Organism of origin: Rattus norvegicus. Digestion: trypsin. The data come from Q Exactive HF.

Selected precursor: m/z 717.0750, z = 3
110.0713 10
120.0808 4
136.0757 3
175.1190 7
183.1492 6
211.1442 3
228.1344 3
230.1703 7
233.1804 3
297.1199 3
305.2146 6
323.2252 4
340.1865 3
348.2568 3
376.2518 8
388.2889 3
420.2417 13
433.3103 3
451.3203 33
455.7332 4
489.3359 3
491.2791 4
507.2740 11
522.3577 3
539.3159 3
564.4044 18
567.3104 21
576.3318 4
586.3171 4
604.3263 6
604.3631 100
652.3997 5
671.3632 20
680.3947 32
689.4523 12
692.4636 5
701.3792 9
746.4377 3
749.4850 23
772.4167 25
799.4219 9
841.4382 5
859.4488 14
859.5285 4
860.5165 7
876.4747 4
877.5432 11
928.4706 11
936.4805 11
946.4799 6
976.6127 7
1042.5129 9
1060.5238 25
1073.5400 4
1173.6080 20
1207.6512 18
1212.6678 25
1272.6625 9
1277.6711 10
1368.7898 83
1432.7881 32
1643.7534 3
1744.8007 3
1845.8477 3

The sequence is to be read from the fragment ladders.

The precursor, m/z 717.0750 with charge state 3+, has neutral mass 2148.203 Da.

We read the y series from the C-terminus, starting from water plus a proton (19.018):
y1 451.3203: +432.3025 = K(+304.21)
y2 564.4044: +113.0841 = L/I
y3 692.4636: +128.0592 = Q
y4 749.4850: +57.0214 = G
y5 877.5432: +128.0582 = Q
y6 976.6127: +99.0695 = V
Difference between MH+ and the last y ion: 1172.60 = a stretch that the mass alone does not identify

Stepping through the b ions from the N-terminus, beginning from a proton (1.007):
b1 420.2417: +419.2344 = D with the terminal +304.21
b2 507.2740: +87.0323 = S
b3 604.3263: +97.0523 = P
b4 701.3792: +97.0529 = P
b5 772.4167: +71.0375 = A
b6 859.4488: +87.0321 = S
b7 946.4799: +87.0311 = S
b8 1060.5238: +114.0439 = N
b9 1173.6080: +113.0842 = L/I

Peptide: (tmtpro)-DSPPASSNIVQGQIK(tmtpro) | calculated mass: 2148.204 Da. The mass differences alone cannot distinguish L from I.

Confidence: very strong, 99%
Peak annotations: cleaved tag at 305.2146, b_1 at 420.2417, y_1-18 at 433.3103, y_1 at 451.3203, b_2 at 507.2740, y_2 at 564.4044, a_3 at 576.3318, b_3-18 at 586.3171, b_3 at 604.3263, y_10-18^2 at 680.3947, y_3 at 692.4636, b_4 at 701.3792, y_4 at 749.4850, b_5 at 772.4167, b_6-18 at 841.4382, b_6 at 859.4488, y_5-17 at 860.5165, y_5 at 877.5432, b_7-18 at 928.4706, b_7 at 946.4799, y_6 at 976.6127, b_8-18 at 1042.5129, b_8 at 1060.5238, b_9 at 1173.6080